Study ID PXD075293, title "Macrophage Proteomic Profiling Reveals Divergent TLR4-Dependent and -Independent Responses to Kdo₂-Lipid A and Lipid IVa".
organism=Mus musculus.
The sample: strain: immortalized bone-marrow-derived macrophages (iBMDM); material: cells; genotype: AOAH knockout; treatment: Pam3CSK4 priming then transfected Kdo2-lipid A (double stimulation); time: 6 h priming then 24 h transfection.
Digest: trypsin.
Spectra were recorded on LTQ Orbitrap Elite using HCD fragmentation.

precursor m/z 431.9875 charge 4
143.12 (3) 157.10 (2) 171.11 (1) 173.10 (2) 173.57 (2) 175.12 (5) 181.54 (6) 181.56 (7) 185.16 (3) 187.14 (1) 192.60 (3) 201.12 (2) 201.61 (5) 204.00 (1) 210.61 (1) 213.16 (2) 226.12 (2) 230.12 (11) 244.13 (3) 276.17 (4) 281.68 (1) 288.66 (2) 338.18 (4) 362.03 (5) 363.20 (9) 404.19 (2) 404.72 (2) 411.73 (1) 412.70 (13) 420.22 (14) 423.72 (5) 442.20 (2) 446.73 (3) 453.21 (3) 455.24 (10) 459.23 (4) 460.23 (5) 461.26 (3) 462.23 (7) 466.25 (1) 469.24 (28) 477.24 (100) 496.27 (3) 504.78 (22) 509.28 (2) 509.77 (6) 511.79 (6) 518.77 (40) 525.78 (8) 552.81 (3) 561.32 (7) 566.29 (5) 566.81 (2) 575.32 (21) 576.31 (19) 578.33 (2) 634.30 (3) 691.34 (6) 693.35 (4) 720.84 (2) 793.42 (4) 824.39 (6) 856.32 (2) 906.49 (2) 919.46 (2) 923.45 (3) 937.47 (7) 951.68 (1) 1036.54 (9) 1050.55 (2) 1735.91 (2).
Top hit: DKSQIHDIVLVGGSTR
Confidence in the match: secure, 99%
Also possible: -
Mods: none
Error: -0.5 ppm
From protein: Heat shock cognate 71 kDa protein (Hspa8, P63017)
Protein positions: 327-342
Taxon: Mus musculus
Precursor neutral mass: 1723.921 Da
Cleavage: one end was not made by the enzyme
Residues whose order the peaks leave open: D1-K2, S3-D7
Peak assignments: y5+ at 477.24; b9++ at 518.77; b8++ at 469.24; b10++ at 575.32; y6+ at 576.31; y4+ at 420.22; b7++ at 412.70; y5-H2O++ at 230.12; b9+ at 1036.54; y3+ at 363.20; b8+ at 937.47; b7+ at 824.39; b9-H2O++ at 509.77; y4-H2O++ at 201.61; y1+ at 175.12; y5-H2O+ at 459.23; y2+ at 276.17; int IV-CO at 185.16; b2+ at 244.13; y3-H2O++ at 173.10; b2-H2O+ at 226.12; int IV at 213.16; y6++ at 288.66; b8-H2O+ at 919.46; int VG at 157.10; y4++ at 210.61